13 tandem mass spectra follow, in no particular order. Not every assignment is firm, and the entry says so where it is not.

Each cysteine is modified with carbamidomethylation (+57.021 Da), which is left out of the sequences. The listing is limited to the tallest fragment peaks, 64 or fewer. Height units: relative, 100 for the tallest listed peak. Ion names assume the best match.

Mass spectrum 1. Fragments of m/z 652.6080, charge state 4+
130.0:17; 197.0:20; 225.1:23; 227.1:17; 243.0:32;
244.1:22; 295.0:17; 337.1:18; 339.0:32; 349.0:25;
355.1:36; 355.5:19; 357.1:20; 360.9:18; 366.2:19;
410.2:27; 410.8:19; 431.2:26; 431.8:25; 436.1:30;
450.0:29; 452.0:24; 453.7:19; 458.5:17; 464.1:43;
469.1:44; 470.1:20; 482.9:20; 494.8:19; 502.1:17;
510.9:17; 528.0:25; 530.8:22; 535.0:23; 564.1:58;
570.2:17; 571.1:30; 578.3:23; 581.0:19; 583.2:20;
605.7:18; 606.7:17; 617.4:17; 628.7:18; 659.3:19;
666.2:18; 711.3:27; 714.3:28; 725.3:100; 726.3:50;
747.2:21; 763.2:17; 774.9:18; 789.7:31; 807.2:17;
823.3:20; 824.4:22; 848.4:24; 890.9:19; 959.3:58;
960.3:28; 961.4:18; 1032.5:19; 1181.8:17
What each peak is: 571.1 = y5+, 725.3 = y7+, 431.8 = y8++, 959.3 = y9+, 714.3 = y13++, 243.0 = b2+, 469.1 = b4+, 711.3 = b6+, 130.0 = y1-NH3+, 339.0 = b3-NH3+, 824.4 = b7+ or b14++, 726.3 = y7+ iso1, 960.3 = y9+ iso1
Peptide candidates:
* NQLIQNLLENLQLLPHPGGGFYK with an M+1 precursor (90%)
Share of listed intensity explained: 31%
Bonds covered: 8 of 22
Organism: Trichodesmium erythraeum
Neutral mass: 2606.403 Da (M+1 peak)

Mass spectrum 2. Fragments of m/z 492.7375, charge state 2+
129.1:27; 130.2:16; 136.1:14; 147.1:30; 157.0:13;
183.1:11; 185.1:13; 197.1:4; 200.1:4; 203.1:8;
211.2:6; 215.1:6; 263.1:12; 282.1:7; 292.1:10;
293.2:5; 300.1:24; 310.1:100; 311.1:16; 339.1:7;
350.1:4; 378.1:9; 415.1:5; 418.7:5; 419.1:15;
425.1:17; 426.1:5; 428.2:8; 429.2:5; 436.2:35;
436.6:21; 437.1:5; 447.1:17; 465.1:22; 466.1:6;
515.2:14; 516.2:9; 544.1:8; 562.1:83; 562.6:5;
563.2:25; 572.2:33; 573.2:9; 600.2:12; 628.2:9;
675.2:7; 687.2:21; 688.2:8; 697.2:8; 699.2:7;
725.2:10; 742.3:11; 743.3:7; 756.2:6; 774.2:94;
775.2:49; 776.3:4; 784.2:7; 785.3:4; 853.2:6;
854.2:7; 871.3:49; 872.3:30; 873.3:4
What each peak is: 147.1 = y1+, 310.1 = y2+, 425.1 = y3+, 572.2 = y4+, 687.2 = y5+, 774.2 = y6+, 871.3 = y7+, 436.2 = y7++, 211.2 = b2+, 675.2 = b6+, 129.1 = y1-H2O+, 292.1 = y2-H2O+, 756.2 = y6-H2O+, 853.2 = y7-H2O+, 854.2 = y7-NH3+, 183.1 = a2+, 136.1 = Y immonium, 426.1 = y3+ iso1, 573.2 = y4+ iso1, 688.2 = y5+ iso1, 775.2 = y6+ iso1, 872.3 = y7+ iso1
Peptide candidates:
* IPSDFDYK (99%)
Share of listed intensity explained: 54%
Bonds covered: 7 of 7
Organism: Trichodesmium erythraeum
Neutral mass: 983.460 Da
Termini: one end was not made by the enzyme

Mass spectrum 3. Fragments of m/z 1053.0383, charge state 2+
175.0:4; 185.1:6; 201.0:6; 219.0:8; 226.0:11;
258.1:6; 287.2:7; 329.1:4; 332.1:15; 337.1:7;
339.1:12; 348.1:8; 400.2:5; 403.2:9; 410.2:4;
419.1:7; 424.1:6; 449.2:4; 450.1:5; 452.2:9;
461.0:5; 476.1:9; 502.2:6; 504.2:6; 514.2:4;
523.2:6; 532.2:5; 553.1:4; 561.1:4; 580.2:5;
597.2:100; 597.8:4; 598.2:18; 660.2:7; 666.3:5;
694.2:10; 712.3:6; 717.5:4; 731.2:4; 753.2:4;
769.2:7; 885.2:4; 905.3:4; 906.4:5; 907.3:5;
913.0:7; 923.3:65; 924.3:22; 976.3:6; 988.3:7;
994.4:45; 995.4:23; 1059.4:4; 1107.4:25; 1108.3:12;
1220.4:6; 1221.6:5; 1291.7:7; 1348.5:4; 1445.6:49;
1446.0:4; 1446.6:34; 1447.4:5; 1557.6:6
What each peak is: 175.0 = y1+, 597.2 = y5+, 712.3 = y6+, 769.2 = y7+, 923.3 = y9+, 994.4 = y10+, 1107.4 = y11+, 1220.4 = y12+, 1348.5 = y13+, 1445.6 = y14+, 185.1 = b2+, 332.1 = b3+, 403.2 = b4+, 532.2 = b5+, 660.2 = b6+, 885.2 = b8+, 580.2 = y5-NH3+, 694.2 = y6-H2O+, 905.3 = y9-H2O+, 906.4 = y9-NH3+, 976.3 = y10-H2O+, 514.2 = b5-H2O+, 504.2 = a5+, 924.3 = y9+ iso1, 995.4 = y10+ iso1, 1108.3 = y11+ iso1, 1221.6 = y12+ iso1
Peptide candidates:
* ALFAEQPQLIAPGGN(+0.98)AYTSR (95%)
Share of listed intensity explained: 64%
Bonds covered: 14 of 19
Organism: Trichodesmium erythraeum
Neutral mass: 2104.062 Da

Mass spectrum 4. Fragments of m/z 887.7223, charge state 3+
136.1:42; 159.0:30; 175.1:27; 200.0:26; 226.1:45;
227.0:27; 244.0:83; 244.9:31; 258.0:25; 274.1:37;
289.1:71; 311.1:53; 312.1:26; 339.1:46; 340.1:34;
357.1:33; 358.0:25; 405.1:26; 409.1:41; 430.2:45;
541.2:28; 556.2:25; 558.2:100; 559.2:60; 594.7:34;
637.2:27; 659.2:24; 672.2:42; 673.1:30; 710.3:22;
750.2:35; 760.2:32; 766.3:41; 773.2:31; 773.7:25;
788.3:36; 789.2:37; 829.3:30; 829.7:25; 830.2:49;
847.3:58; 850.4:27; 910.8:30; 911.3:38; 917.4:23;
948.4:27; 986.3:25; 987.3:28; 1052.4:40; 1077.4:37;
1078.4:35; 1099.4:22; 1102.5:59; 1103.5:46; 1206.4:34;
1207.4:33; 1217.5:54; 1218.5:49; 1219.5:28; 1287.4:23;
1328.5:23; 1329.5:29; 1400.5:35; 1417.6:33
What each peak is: 175.1 = y1+, 289.1 = y3+, 558.2 = y6+, 659.2 = y7+, 760.2 = y8+, 847.3 = y9+, 948.4 = y10+, 1077.4 = y11+, 1206.4 = y12+, 672.2 = y13++, 773.2 = y16++, 829.7 = y17++, 911.3 = y18++, 274.1 = b3+, 1052.4 = b19++, 541.2 = y6-NH3+, 200.0 = b2-NH3+, 637.2 = b6-H2O+, 986.3 = b8-H2O+, 987.3 = b8-NH3+, 1099.4 = b9-H2O+, 556.2 = a5+, 136.1 = Y immonium, 159.0 = W immonium, 1207.4 = y12+ iso1
Peptide candidates:
* TN(+0.98)GYFAWYLGGSHEETSTTPGDGGR (95%)
Share of listed intensity explained: 39%
Bonds covered: 14 of 24
Organism: Trichodesmium erythraeum
Neutral mass: 2660.145 Da

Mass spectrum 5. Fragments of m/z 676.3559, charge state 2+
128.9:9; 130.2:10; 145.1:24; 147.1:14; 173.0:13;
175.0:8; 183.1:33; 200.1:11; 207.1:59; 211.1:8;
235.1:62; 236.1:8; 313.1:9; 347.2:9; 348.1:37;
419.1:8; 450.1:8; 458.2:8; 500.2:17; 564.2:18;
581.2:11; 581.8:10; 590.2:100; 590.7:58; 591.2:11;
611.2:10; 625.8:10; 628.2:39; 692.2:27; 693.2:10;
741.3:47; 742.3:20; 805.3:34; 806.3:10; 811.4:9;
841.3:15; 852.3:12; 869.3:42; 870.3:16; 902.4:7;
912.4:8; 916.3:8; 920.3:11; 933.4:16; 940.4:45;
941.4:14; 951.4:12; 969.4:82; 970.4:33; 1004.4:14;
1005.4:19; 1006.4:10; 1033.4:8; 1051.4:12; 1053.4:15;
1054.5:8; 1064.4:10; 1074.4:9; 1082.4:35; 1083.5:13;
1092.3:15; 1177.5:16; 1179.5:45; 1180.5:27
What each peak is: 147.1 = y1+, 347.2 = y3+, 811.4 = y7+, 912.4 = y8+, 969.4 = y9+, 1082.4 = y10+, 1179.5 = y11+, 590.2 = y11++, 625.8 = y12++, 173.0 = b2+, 692.2 = b7+, 1005.4 = b10+, 1092.3 = b11+, 951.4 = y9-H2O+, 916.3 = b9-H2O+, 1074.4 = b11-H2O+, 145.1 = a2+, 1177.5 = a12+, 1064.4 = a11+ or y10-H2O+, 693.2 = b7+ iso1, 970.4 = y9+ iso1, 1006.4 = b10+ iso1, 1083.5 = y10+ iso1, 1180.5 = y11+ iso1
Peptide candidates:
* TAPIGTEELASLK, carrying a sodium ion in place of a proton (+21.982 Da) at an undetermined site (90%)
Organism: Trichodesmium erythraeum
Neutral mass: 1350.697 Da

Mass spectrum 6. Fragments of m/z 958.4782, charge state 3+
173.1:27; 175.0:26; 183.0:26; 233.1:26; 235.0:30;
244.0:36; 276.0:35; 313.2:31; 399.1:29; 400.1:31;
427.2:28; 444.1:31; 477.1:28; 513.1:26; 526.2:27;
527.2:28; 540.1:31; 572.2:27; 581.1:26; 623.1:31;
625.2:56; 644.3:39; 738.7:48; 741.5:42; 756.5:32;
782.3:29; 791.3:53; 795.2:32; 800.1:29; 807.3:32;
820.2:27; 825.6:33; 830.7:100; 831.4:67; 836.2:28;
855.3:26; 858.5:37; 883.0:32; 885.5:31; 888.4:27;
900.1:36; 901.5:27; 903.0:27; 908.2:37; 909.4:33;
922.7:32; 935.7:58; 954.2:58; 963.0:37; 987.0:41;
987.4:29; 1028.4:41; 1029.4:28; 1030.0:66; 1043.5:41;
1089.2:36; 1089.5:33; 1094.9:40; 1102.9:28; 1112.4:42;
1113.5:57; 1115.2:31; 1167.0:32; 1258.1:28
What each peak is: 175.0 = y1+, 644.3 = y6+, 791.3 = y7+, 954.2 = y8+, 1112.4 = y10+, 782.3 = y14++, 825.6 = y15++, 987.0 = y18++, 276.0 = b3+, 526.2 = b5+, 1115.2 = b20++, 738.7 = y13++ or b14-H2O++
Peptide candidates:
* GAFIHNIM(+15.99)PLISSPEHGTYFGLNGQR with an M+1 precursor (98%)
Share of listed intensity explained: 20%
Bonds covered: 10 of 25
Organism: Trichodesmium erythraeum
Neutral mass: 2872.413 Da (M+1 peak)

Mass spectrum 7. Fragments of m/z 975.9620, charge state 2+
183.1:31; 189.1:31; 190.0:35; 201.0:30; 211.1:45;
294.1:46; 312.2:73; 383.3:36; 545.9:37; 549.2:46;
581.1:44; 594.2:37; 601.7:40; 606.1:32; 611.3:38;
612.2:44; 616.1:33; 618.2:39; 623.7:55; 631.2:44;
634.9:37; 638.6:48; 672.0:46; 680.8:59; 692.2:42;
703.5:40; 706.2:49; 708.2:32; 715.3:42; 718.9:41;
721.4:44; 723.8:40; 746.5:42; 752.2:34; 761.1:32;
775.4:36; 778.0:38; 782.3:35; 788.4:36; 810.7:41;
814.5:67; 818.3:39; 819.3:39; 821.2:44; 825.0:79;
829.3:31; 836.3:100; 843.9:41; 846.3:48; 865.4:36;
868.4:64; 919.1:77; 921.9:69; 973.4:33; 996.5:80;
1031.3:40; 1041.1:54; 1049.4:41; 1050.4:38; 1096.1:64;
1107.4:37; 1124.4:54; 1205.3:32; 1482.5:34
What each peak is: 190.0 = y2+, 1124.4 = y11+, 189.1 = a2+
Peptide candidates:
* SEPLTANNPN(+0.98)GHTQLSVNG (45%)
* SEPLTANNPNGHTQ(+0.98)LSVNG (5%)
* none of these (50%)
Positional isomers that this scan does not fully resolve.
Neutral mass: 1949.909 Da

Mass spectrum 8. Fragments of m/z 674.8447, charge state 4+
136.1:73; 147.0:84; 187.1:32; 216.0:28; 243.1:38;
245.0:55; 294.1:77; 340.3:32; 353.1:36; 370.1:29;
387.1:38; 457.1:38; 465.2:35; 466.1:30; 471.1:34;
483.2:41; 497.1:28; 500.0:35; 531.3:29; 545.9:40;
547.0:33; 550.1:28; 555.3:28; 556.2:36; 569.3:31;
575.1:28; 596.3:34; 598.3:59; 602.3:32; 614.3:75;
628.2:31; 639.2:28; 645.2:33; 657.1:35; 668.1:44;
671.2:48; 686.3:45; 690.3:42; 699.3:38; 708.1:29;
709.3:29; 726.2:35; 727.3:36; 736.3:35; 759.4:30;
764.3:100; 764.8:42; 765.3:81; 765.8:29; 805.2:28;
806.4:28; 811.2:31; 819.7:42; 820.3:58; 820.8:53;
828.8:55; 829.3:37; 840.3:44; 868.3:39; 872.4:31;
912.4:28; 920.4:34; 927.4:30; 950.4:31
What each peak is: 147.0 = y1+, 294.1 = y2+, 457.1 = y3+, 736.3 = y13++, 764.3 = y14++, 920.4 = y17++, 370.1 = b4+, 483.2 = b5+, 614.3 = b6+, 727.3 = b7+, 927.4 = b9+, 709.3 = b7-H2O+, 136.1 = Y immonium
Peptide candidates:
* QVAAIMLEALQGEGGIRPGDMTYFK with an M+1 precursor (99%)
Share of listed intensity explained: 26%
Bonds covered: 11 of 24
Organism: Trichodesmium erythraeum
Neutral mass: 2695.350 Da (M+1 peak)

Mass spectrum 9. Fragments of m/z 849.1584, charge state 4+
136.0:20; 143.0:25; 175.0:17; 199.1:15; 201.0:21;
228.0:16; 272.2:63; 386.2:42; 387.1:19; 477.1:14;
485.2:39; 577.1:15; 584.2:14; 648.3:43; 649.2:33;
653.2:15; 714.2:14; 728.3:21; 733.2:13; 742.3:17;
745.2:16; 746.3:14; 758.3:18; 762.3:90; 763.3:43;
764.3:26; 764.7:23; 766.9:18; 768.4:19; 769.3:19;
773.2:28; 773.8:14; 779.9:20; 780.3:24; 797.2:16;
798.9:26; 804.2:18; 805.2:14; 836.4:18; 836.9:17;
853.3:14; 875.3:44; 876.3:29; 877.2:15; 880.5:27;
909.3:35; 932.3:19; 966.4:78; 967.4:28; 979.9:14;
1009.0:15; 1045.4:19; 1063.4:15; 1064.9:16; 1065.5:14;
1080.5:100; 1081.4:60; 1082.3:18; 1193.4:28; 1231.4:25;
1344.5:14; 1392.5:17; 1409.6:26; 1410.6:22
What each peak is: 175.0 = y1+, 272.2 = y2+, 386.2 = y3+, 485.2 = y4+, 648.3 = y5+, 762.3 = y6+, 909.3 = y7+, 966.4 = y8+, 1080.5 = y9+, 1193.4 = y10+, 1409.6 = y12+, 143.0 = b2+, 804.2 = b7+, 875.3 = b8+, 1231.4 = b12+, 1344.5 = b13+, 773.2 = b15++, 745.2 = y6-NH3+, 1063.4 = y9-NH3+, 136.0 = Y immonium, 763.3 = y6+ iso1, 876.3 = b8+ iso1, 967.4 = y8+ iso1, 1081.4 = y9+ iso1, 1410.6 = y12+ iso1
Peptide candidates:
* AAEYMTHAPN(+0.98)GSINSVGGIITDINGFNYVNPR (65%)
* AAEYMTHAPNGSINSVGGIITDIN(+0.98)GFNYVNPR (5%)
* none of these (30%)
Positional isomers that this scan does not fully resolve.
Neutral mass: 3392.604 Da

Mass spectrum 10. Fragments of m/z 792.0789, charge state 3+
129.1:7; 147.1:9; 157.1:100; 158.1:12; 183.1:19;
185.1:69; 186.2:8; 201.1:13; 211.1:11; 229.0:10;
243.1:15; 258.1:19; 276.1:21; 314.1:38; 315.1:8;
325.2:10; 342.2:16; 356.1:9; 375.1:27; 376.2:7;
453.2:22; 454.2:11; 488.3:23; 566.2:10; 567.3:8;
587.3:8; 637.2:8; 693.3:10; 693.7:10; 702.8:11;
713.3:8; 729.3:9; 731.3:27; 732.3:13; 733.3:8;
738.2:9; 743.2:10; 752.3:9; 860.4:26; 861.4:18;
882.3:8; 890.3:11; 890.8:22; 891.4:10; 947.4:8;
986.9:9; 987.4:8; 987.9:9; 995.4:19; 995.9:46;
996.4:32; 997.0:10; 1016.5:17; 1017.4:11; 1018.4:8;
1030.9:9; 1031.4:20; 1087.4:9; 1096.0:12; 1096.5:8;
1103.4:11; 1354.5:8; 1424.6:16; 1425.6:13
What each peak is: -
Peptide candidates: unidentified
Neutral mass: 2373.215 Da

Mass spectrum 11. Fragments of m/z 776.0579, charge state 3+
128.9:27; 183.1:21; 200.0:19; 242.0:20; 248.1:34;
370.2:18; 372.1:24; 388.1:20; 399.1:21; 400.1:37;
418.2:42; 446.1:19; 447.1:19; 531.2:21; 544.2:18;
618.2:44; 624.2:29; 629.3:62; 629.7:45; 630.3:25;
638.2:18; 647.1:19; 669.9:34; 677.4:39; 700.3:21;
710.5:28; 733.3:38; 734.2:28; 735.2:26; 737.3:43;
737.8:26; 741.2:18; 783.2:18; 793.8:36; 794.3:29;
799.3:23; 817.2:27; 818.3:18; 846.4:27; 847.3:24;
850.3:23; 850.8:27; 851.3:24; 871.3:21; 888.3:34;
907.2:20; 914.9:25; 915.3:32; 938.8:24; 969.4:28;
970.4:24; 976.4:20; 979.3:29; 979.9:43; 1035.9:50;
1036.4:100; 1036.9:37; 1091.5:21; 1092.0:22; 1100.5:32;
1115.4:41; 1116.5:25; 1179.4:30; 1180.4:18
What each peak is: 248.1 = y2+, 418.2 = y4+, 531.2 = y5+, 618.2 = y6+, 733.3 = y7+, 846.4 = y8+, 1179.4 = y11+, 200.0 = b2+, 399.1 = b4+, 647.1 = b6+, 741.2 = b15++, 128.9 = y1-H2O+, 183.1 = b2-NH3+, 629.3 = b6-H2O+, 817.2 = b8-H2O+, 1180.4 = y11+ iso1
Peptide candidates:
* QAAQTFSTAVAAGM(+15.99)ELDSIAVTK (99%)
Share of listed intensity explained: 25%
Bonds covered: 10 of 22
Organism: Trichodesmium erythraeum
Neutral mass: 2325.152 Da
Termini: one end was not made by the enzyme

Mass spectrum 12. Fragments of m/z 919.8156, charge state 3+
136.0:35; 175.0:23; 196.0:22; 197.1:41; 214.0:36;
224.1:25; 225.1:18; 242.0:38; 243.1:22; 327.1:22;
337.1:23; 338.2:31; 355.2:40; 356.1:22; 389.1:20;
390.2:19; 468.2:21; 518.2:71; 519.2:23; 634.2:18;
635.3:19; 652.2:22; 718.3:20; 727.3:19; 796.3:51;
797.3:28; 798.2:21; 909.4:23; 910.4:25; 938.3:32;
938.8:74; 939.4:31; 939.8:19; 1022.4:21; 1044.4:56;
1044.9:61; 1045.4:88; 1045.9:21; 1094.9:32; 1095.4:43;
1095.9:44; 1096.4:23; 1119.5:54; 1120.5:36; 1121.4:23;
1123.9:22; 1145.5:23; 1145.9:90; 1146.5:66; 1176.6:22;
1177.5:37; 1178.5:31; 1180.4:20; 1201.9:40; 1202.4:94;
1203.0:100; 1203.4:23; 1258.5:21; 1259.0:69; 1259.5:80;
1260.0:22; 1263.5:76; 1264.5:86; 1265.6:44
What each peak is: 175.0 = y1+, 389.1 = y3+, 518.2 = y4+, 796.3 = y6+, 909.4 = y7+, 1022.4 = y8+, 1119.5 = y9+, 1176.6 = y10+, 1263.5 = y11+, 1044.9 = y18++, 1095.4 = y19++, 1145.9 = y20++, 1202.4 = y21++, 1259.0 = y22++, 242.0 = b2+, 355.2 = b3+, 468.2 = b4+, 224.1 = b2-H2O+, 337.1 = b3-H2O+, 338.2 = b3-NH3+, 214.0 = a2+, 327.1 = a3+, 136.0 = Y immonium, 519.2 = y4+ iso1, 797.3 = y6+ iso1, 1120.5 = y9+ iso1
Peptide candidates:
* QLILTTPDLSNYISGPILYDETIR with a sodium ion in place of a proton (+21.982 Da); the site is not settled (90%)
Organism: Trichodesmium erythraeum
Neutral mass: 2756.425 Da

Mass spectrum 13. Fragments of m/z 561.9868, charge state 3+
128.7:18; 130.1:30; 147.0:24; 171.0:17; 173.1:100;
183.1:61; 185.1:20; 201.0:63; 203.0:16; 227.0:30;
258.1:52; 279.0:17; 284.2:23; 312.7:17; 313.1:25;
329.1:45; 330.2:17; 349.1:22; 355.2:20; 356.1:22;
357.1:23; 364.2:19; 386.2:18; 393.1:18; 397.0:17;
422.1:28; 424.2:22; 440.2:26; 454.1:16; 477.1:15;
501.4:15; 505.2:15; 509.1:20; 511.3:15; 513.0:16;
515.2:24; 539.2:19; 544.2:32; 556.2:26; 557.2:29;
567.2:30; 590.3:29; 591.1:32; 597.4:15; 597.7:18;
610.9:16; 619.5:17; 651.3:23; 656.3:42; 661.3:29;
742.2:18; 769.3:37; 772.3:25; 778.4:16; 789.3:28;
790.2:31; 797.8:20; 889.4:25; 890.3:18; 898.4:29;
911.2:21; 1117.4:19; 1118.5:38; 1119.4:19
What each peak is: 147.0 = y1+, 349.1 = y3+, 477.1 = y4+, 590.3 = y5+, 661.3 = y6+, 789.3 = y7+, 1117.4 = y11+, 742.2 = y15++, 201.0 = b2+, 258.1 = b3+, 357.1 = b4+, 454.1 = b5+, 567.2 = b6+, 769.3 = b16++, 772.3 = y7-NH3+, 183.1 = b2-H2O+, 778.4 = b9-H2O+, 173.1 = a2+, 556.2 = prec-H2O+++
Peptide candidates:
* SLGVPIGATVQAIQAMK (99%)
Share of listed intensity explained: 38%
Bonds covered: 11 of 16
Organism: Trichodesmium erythraeum
Neutral mass: 1682.939 Da
Termini: one end was not made by the enzyme

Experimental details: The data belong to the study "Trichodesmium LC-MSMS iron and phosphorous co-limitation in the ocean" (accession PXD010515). Sample from Trichodesmium erythraeum IMS101. Sample conditions: strain: IMS101. Peptides were produced with trypsin as the protease. The experiment used Orbitrap Fusion as its mass spectrometer. Fragments were measured at unit resolution, so match them within 0.5 m/z.